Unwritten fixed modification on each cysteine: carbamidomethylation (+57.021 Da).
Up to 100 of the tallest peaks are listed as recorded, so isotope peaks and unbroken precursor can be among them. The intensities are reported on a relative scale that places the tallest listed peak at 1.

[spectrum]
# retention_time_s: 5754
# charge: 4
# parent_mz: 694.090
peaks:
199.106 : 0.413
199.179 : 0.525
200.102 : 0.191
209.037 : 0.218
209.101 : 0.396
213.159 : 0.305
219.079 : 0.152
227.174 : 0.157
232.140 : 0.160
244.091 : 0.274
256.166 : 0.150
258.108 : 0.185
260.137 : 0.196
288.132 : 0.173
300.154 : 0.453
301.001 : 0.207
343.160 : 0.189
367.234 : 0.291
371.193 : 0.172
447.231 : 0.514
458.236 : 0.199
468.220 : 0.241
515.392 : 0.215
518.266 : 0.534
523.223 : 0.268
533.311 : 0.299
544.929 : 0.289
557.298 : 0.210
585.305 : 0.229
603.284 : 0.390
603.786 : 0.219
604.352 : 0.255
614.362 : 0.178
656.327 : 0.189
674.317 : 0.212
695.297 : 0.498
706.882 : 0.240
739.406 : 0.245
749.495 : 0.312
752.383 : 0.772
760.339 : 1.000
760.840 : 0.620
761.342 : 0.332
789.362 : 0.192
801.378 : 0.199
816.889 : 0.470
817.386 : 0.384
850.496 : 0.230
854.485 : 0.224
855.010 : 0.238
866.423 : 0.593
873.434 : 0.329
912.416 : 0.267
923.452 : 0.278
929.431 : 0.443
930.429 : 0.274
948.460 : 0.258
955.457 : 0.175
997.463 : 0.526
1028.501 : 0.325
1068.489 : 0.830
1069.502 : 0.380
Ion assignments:
232.140: y2
447.231: y4
518.266: y5
752.383: y7
866.423: y8
997.463: y9
1068.489: y10
603.284: y11^2
674.317: y13^2
760.339: y15^2
816.889: y16^2
544.929: y16^3
873.434: y17^2
199.106: b2
300.154: b3
585.305: b5
801.378: b7
929.431: b9
1028.501: b10
468.220: b4-18
199.179: LI-28 internal
213.159: VL internal
227.174: LI internal
244.091: DGA internal
258.108: DAA internal
260.137: TW-28 internal
288.132: TW internal
343.160: DGAV internal
603.786: y11^2 iso1
760.840: y15^2 iso1
761.342: y15^2 iso2
817.386: y16^2 iso1
930.429: b9 iso1
Sequences that fit: {"TPTWVTDGAVLIGDAAHAMNPHASQGR": 0.99}
Modifications: none | Formula: C119H185N37O38S | Theoretical neutral mass: 2772.3402 Da | Cleavages seen: 17 of 26 | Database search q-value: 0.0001 | Protein match: Putative 2-octaprenyl-3-methyl-6-methoxy-1, 4-benzoquinol hydroxylase (NITMOv2_2393, A0A0K2GCY0) | Location: 277-303 | Organism: Nitrospira moscoviensis | Order not fixed by the main ion series: T1-P2, W4-V5, T6-D7, G8-A9, G13-D14, P21-H22, S24-Q25, G26-R27

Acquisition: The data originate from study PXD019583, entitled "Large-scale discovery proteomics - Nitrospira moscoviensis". Taxonomy: Nitrospira moscoviensis. Recorded for this sample: run type: fraction series; strain: M-1; genome: NZ_CP011801.1; material: cells; medium: NOB mineral salts medium with nitrite; setting: membrane bioreactor, steady state; extract: soluble protein fraction, high pH reversed-phase fractionated; fraction: high pH fraction 7. The sample was digested using trypsin. Mass spectrometer: Q Exactive.